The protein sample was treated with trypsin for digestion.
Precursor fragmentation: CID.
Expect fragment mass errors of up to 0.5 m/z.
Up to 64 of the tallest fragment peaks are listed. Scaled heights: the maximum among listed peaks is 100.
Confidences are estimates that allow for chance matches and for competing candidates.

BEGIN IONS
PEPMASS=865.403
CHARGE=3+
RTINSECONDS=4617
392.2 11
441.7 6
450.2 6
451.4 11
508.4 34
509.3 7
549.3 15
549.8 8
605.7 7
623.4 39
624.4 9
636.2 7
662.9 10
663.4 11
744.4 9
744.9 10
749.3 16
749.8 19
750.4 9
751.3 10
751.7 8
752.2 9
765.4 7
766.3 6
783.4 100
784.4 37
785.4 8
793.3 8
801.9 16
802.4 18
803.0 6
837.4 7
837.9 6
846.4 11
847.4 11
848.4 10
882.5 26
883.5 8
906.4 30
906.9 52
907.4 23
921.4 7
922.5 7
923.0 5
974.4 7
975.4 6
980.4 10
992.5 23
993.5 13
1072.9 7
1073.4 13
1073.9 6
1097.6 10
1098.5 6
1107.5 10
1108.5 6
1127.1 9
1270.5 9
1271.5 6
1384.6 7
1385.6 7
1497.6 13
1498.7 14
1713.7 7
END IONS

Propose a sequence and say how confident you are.
#1 TGGAYGEDLGADYNLSQVC(+57.02)DGK(+304.21) | 99%

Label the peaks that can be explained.
y(4) 783.4
b(18)++ 906.9
y(3) 623.4
y(4) 13C 784.4
y(2) 508.4
y(5) 882.5
b(11) 992.5
b(15)++ 749.8
y(11)++ 801.9
y(7)++ 549.3
b(15) 13C 1498.7
b(11) 13C 993.5
y(17)++ 1073.4
b(15) 1497.6
y(1) 451.4
y(4)++ 392.2
b(9)-H2O 846.4
y(7) 1097.6
y(15)++ 980.4
b(8) 751.3
y(9)++ 662.9
b(12) 1107.5
y(10)++ 744.4
y(3) 13C 624.4
b(13) 1270.5
y(5) 13C 883.5
b(7) 636.2
y(14)++ 922.5
b(11)-H2O 974.4
y(4)-H2O 765.4
y(8)++ 605.7
b(14) 1384.6
b(10) 921.4
y(2) 13C 509.3
b(14) 13C 1385.6
y(12)++ 837.4
b(13) 13C 1271.5
y(7) 13C 1098.5
y(5)++ 441.7
b(5) 450.2
b(12) 13C 1108.5

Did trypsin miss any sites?
No missed sites.

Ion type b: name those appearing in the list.
b5, b7, b8, b10, b11, b12, b13, b14, b15 and b18.